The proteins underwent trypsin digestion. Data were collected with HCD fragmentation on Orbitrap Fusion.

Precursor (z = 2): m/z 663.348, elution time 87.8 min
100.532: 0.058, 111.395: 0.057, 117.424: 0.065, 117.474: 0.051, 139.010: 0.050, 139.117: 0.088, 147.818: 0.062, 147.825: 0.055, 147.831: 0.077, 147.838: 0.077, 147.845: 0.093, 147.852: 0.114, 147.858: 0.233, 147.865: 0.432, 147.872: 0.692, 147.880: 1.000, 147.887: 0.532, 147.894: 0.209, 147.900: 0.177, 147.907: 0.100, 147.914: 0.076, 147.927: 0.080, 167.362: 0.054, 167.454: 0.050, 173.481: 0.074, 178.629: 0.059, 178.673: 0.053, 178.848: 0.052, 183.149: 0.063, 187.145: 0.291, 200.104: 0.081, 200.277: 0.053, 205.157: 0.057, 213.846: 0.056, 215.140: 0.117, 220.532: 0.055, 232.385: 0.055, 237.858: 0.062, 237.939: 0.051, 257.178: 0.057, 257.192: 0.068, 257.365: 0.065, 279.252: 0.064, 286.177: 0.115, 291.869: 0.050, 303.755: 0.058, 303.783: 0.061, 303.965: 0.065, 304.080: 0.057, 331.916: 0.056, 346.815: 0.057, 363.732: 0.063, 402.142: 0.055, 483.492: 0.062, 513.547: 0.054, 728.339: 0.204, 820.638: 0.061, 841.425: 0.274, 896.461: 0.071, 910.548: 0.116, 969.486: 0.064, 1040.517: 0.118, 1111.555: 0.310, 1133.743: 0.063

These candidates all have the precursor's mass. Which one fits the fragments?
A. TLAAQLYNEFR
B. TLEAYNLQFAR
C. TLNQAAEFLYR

The answer is A. Ion types: b and y; matched: 7 for A, 2 for B and 2 for C.

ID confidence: 99%
Fragment annotation:
  728.339 y5
  841.425 y6
  969.486 y7
  1040.517 y8
  1111.555 y9
  215.140 b2
  286.177 b3
  187.145 a2